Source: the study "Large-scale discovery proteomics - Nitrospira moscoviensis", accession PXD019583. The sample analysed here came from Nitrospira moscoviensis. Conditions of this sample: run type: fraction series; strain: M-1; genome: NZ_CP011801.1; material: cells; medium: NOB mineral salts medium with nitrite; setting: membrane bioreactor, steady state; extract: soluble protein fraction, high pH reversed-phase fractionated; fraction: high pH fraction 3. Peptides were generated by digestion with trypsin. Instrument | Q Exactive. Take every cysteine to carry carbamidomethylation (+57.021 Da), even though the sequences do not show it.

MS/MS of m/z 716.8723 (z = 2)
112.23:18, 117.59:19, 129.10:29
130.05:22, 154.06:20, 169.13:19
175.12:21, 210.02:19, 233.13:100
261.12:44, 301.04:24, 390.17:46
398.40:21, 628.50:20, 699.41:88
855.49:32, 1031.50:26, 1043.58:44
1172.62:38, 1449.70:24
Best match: M[+15.9949]IESTGVPIEGKR
Match confidence: high, 90%
Modifications: oxidation on M1
Chemical formula: C60H105N17O21S
Monoisotopic mass: 1431.7392 Da
Precursor error: -6.4 ppm
Bond coverage: 5 of 12
Source protein: Bifunctional protein FolD (folD, A0A0K2G8C4)
Protein positions: 149-161
Neutral mass: 1431.730 Da
Residues the ladder does not order: M1-I2, S4-T5, G6-V7, P8-K12
Peak assignments:
* 175.12 = y1
* 233.13 = a2
* 261.12 = b2
* 390.17 = b3
* 699.41 = y6
* 855.49 = y8
* 1043.58 = y10
* 1172.62 = y11